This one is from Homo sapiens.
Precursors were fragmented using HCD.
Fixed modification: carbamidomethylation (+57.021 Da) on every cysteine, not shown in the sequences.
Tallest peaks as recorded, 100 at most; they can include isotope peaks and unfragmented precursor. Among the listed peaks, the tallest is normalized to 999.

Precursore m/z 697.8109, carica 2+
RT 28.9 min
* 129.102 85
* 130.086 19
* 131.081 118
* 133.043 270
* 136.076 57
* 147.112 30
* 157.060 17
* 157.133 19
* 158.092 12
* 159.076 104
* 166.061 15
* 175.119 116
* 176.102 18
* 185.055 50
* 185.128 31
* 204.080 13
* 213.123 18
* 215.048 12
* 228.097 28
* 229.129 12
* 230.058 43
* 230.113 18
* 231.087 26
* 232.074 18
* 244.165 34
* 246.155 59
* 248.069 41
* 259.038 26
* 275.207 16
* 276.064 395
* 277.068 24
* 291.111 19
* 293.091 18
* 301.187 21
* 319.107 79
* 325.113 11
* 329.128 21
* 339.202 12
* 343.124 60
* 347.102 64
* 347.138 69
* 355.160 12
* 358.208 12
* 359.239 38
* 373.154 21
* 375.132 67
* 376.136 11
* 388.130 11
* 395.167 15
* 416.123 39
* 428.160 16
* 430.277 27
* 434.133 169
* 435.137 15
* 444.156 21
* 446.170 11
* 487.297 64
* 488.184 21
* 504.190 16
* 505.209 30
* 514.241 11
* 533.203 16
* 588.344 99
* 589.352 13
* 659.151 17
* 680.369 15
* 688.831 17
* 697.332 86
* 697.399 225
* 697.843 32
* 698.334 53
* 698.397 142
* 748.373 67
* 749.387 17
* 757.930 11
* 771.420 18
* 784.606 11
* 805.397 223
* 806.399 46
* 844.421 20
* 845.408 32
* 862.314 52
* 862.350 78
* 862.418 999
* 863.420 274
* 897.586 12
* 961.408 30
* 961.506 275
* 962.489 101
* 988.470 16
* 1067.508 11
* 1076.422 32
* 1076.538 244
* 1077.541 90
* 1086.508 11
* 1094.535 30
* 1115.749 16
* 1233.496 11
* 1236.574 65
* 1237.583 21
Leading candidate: SACDVGGCTGALAR, 99%
Mods: only the fixed ones
Intensity explained: 58%
Source protein: Probable bifunctional dTTP/UTP pyrophosphatase/methyltransferase protein (ASMTL, O95671)
Residues whose order the peaks leave open: S1-A2
Ion assignments: 175.119 y1, 246.155 y2, 359.239 y3, 430.277 y4, 487.297 y5, 588.344 y6, 748.373 y7, 805.397 y8, 862.418 y9, 159.076 b2, 319.107 b3, 434.133 b4, 533.203 b5, 158.092 y1-17, 229.129 y2-17, 416.123 b4-18, 131.081 a2, 291.111 a3, 505.209 a5, 157.133 int. AL-28, 185.128 int. AL, 204.080 int. AC-28, 230.113 int. TGA, 232.074 int. AC, 248.069 int. CD-28, 276.064 int. CD, 347.102 int. ACD, 375.132 int. CDV, 446.170 int. ACDV, 133.043 Imm-C(cam), 277.068 int. CD M+1, 376.136 int. CDV M+1, 435.137 b4 M+1, 589.352 y6 M+1, 806.399 y8 M+1, 863.420 y9 M+1